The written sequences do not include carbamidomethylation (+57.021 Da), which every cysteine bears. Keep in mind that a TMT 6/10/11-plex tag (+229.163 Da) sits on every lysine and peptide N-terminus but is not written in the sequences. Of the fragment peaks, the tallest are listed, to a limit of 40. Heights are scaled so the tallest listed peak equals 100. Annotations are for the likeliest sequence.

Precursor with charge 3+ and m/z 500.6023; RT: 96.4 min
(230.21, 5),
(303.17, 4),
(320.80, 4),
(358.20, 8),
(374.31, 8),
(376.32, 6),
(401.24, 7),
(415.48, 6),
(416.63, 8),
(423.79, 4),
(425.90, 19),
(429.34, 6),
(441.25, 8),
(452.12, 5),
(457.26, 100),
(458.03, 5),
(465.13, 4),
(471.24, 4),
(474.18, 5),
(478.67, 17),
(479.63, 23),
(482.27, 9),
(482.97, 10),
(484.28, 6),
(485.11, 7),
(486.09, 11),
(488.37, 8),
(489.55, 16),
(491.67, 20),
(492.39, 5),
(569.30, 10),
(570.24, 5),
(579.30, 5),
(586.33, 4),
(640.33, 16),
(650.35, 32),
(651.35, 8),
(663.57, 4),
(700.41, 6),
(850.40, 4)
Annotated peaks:
y3+: 441.25
y4+: 569.30
y5+: 640.33
y5++: 320.80
y7+: 850.40
y7++: 425.90
b2+: 579.30
b3+: 650.35
b9++: 663.57
b6-H2O++: 457.26
y4+ M+1: 570.24
b3+ M+1: 651.35
Peptide call: YWAPLAQHER
Estimated confidence: 99%
Modified residues: only the fixed ones
Molecular formula: C67[13C]4H103N18[15N]O17
Calculated monoisotopic mass: 1498.7884 Da
Precursor neutral mass: 1498.785 Da
Cleavage: one end was not made by the enzyme

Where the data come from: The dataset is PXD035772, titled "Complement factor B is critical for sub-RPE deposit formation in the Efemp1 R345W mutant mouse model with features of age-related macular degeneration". The sample comes from Mus musculus. The digesting enzyme was trypsin. Spectra were acquired by CID fragmentation; the instrument was Orbitrap Fusion Lumos. Fragment masses are of low resolution, good to about 0.5 m/z.